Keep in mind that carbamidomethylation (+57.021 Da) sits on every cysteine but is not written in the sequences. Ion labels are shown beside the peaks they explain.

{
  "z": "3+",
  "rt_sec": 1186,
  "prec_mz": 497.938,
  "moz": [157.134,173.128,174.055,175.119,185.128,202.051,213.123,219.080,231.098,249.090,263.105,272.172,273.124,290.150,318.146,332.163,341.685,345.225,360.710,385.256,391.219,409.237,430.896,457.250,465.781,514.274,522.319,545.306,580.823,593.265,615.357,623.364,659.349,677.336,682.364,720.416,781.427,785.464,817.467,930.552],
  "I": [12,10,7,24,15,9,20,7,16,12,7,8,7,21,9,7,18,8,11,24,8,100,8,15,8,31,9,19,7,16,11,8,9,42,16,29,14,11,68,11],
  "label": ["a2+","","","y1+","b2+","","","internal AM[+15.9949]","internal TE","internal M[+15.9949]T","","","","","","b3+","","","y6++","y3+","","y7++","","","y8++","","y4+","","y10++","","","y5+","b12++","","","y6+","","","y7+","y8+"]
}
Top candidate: IAM[+15.9949]TELPPTHPIR
Certainty: 99%
Close rivals: none in contention
Mods: oxidation on M3
Chemical formula: C66H110N18O19S
Matched intensity: 54%
Bond coverage: 9 of 12
Source protein: 14-3-3 protein epsilon (YWHAE, P62258)
Taxon: Homo sapiens

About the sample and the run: Sample: Homo sapiens. Sample conditions: run type: fraction series; strain: Jurkat; material: cell lysate; extract: ubiquitinated peptides (COFRADIC enrichment); method: Q Exactive. Peptide fragmentation: HCD.